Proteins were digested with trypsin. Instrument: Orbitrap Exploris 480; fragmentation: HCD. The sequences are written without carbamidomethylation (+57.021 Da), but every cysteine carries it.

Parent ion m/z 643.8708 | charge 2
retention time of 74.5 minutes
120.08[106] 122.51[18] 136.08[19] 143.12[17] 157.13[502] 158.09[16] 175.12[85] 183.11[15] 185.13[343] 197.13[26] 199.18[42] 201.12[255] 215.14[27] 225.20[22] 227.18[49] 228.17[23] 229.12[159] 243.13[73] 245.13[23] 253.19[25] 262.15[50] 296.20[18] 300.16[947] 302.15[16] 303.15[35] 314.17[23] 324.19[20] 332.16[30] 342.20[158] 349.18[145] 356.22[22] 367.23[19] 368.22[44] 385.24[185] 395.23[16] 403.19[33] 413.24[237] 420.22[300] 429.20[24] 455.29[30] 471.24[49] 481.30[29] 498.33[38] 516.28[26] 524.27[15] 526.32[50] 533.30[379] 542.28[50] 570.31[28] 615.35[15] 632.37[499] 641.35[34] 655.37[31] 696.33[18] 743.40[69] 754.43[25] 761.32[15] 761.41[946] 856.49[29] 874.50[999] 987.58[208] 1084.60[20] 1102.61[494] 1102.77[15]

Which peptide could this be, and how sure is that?
ALDILEVLASSR
Confidence: very high
Also possible: none

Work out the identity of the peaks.
874.50 -> y_8; 300.16 -> b_3; 761.41 -> y_7; 157.13 -> a_2; 632.37 -> y_6; 1102.61 -> y_10; 533.30 -> y_5; 185.13 -> b_2; 420.22 -> y_4; 201.12 -> internal-LD-28; 413.24 -> b_4; 987.58 -> y_9; 385.24 -> a_4; 229.12 -> internal-LD; 342.20 -> internal-LDI; 349.18 -> y_3; 175.12 -> y_1; 243.13 -> internal-LE; 743.40 -> y_7-18; 526.32 -> b_5; 262.15 -> y_2; 471.24 -> internal-DILE; 227.18 -> internal-IL; 199.18 -> internal-IL-28; 498.33 -> a_5; 403.19 -> y_4-17; 655.37 -> b_6; 455.29 -> internal-LDIL; 332.16 -> y_3-17; 856.49 -> y_8-18; 215.14 -> internal-LE-28; 516.28 -> y_5-17; 754.43 -> b_7; 245.13 -> y_2-17; 356.22 -> internal-ILE; 1084.60 -> y_10-18; 395.23 -> b_4-18; 158.09 -> y_1-17; 615.35 -> y_6-17

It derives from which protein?
Glycerol operon regulatory protein (GQ588_13080, A0A857DKN4), residues 12 to 23.

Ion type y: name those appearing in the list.
y1, y2, y3, y4, y5, y6, y7, y8, y9 and y10.

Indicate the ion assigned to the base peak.
The ion y_8 gives the peak at m/z 874.50; it corresponds to the last 8 residues (LEVLASSR), charge 1+.

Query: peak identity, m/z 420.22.
The ion y_4 accounts for m/z 420.22: the last 4 residues (ASSR), charge 1+.